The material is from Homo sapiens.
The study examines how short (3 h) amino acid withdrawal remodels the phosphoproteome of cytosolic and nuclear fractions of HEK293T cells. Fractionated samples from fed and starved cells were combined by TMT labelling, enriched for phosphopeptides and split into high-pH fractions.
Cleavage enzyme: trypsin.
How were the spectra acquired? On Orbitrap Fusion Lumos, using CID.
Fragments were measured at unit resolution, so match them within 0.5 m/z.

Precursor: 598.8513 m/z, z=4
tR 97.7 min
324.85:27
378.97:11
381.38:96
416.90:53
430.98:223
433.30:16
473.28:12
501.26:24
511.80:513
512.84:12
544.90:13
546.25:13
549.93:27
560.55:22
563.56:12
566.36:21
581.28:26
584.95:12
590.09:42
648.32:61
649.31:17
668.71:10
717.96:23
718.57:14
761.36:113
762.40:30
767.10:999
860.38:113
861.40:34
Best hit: (+229.16)-LSAM(+15.99)LVPVT(+79.97)PEVK(+229.16)PK(+229.16)
Posterior probability: 99%
Also possible: none found
Modifications: a TMT 6/10/11-plex tag on the N-terminus, oxidation on M4, phosphorylation on T9, a TMT 6/10/11-plex tag on K13 and a TMT 6/10/11-plex tag on K15 | Elemental formula: C98[13C]12H190N20[15N]3O30PS | Precursor mass error: -2.5 ppm | Explained intensity: 87% | Species: Homo sapiens | Order not shown by the fragments: L1-A3, P7-K15
Fragment annotation:
324.85:27 <n/a>
378.97:11 <n/a>
381.38:96 <b5++>
416.90:53 <n/a>
430.98:223 <b6++>
433.30:16 <n/a>
473.28:12 <n/a>
501.26:24 <b3+>
511.80:513 <y9+++>
512.84:12 <n/a>
544.90:13 <n/a>
546.25:13 <n/a>
549.93:27 <n/a>
560.55:22 <n/a>
563.56:12 <n/a>
566.36:21 <n/a>
581.28:26 <n/a>
584.95:12 <n/a>
590.09:42 <n/a>
648.32:61 <b4+>
649.31:17 <b4+ isotope>
668.71:10 <n/a>
717.96:23 <y9-H3PO4++>
718.57:14 <n/a>
761.36:113 <b5+>
762.40:30 <b5+ isotope>
767.10:999 <y9++>
860.38:113 <b6+>
861.40:34 <b6+ isotope>